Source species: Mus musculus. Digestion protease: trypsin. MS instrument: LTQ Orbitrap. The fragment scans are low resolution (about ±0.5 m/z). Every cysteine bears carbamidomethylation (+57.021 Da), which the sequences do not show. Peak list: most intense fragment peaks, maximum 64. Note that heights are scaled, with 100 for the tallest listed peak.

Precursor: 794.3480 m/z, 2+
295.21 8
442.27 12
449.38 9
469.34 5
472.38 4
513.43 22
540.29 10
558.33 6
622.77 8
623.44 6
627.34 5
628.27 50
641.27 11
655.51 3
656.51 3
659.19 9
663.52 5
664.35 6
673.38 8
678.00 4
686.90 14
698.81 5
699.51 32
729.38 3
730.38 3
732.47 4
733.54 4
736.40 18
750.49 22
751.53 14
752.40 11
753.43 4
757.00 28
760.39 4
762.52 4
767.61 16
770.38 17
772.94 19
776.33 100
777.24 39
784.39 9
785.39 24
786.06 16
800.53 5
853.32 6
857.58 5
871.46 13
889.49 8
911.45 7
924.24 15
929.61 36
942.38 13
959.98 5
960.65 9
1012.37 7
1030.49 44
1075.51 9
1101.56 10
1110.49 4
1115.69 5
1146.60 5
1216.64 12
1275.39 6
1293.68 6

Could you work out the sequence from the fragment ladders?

Precursor m/z 794.3480, charge 2+, neutral mass 1586.681 Da.

y series, reading in from the C-terminus, initial value water plus a proton (19.018):
y2 295.21: +276.19 = a gap, perhaps E + F, or E + M(+15.99), or L/I + Y
y3 442.27: +147.06 = perhaps F, or M(+15.99)
y4 513.43: +71.16 = A
y5 628.27: +114.84 = D
y6 699.51: +71.24 = A
y7 800.53: +101.02 = T
y8 929.61: +129.08 = E
y9 1030.49: +100.88 = T
y10 1101.56: +71.07 = A
y11 1216.64: +115.08 = D
From the end of the y ladder to the whole peptide (MH+): 371.05 = a gap (residues unknown)

From a start of one proton (1.007), the b ions read from the N-terminal end:
b? 558.33: +557.32 = a gap (residues unknown)
b? 659.19: +100.86 = T
b? 889.49: +230.30 = a gap, perhaps D + D, or E + T, or M + V
b? 960.65: +71.16 = A
b? 1075.51: +114.86 = D
b? 1146.60: +71.09 = A
b? 1293.68: +147.08 = perhaps F, or M(+15.99)
How far from the last b ion to MH+ minus water? 276.00 = a gap, perhaps E + F, or E + M(+15.99), or L/I + Y

Partial sequence: [gap 371.05]DATETADA[gap 147.08][gap 276.19].

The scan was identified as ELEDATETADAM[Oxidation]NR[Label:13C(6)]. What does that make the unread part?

ELE accounts for the 371.05 gap (calc. 371.169).
M[Oxidation] accounts for the 147.08 gap (calc. 147.035).
NR[Label:13C(6)] accounts for the 276.19 gap (calc. 276.164).
Peptide mass: 1586.683 Da (calculated).

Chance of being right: 99%
Peak annotations:
295.21  y2
442.27  y3
469.34  b4-H2O
513.43  y4
540.29  b5-H2O
558.33  b5
628.27  y5
641.27  b6-H2O
659.19  b6
673.38  y12(2+)
699.51  y6
760.39  a7
770.38  b7-H2O
785.39  precursor-H2O(2+)
800.53  y7
871.46  b8-H2O
889.49  b8
911.45  y8-H2O
929.61  y8
942.38  b9-H2O
960.65  b9
1030.49  y9
1075.51  b10
1101.56  y10
1146.60  b11
1216.64  y11
1293.68  b12